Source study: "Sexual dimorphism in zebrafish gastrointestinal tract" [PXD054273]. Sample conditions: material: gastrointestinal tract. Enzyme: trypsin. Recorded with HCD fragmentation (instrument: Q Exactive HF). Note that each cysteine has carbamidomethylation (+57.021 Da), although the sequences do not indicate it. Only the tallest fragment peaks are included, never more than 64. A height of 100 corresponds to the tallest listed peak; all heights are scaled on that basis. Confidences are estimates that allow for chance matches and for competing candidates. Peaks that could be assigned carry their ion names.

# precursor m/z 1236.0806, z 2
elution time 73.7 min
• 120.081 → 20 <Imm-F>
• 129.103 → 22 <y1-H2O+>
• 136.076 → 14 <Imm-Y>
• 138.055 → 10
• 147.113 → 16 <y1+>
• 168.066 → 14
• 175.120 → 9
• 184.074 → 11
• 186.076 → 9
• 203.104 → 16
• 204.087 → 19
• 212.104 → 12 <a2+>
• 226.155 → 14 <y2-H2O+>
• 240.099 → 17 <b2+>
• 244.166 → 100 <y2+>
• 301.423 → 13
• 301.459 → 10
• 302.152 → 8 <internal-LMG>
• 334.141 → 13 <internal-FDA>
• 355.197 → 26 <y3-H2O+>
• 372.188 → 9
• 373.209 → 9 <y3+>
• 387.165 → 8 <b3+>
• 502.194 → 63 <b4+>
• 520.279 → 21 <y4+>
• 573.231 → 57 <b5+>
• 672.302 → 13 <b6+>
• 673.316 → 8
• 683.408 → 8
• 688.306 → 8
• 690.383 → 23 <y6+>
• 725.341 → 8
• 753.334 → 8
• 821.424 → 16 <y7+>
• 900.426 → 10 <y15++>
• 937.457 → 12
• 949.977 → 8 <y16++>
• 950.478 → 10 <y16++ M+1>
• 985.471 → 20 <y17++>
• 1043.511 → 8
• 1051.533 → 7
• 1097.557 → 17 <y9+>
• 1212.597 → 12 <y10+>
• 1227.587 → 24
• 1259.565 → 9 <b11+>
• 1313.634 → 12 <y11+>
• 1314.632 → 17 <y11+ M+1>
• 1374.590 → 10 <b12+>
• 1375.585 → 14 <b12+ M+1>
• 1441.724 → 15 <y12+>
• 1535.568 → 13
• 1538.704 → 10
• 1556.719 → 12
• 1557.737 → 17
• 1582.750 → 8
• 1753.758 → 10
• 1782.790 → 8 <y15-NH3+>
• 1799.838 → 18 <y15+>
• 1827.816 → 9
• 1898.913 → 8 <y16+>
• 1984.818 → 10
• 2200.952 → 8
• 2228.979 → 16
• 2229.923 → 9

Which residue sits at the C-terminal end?
Lysine, K.

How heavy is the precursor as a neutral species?
2470.147 Da, i.e. (m/z − 1.00728) × 2.

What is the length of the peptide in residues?
The peptide has 21 residues.

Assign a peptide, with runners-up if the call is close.
[Gln->pyro-Glu]-QQFDAVNEDKTDYLMGLFEPK (secure, 99%)

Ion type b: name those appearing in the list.
b2, b3, b4, b5, b6, b11 and b12.

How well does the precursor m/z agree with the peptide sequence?
The error is +4.2 ppm, given a calculated m/z of 1236.0754.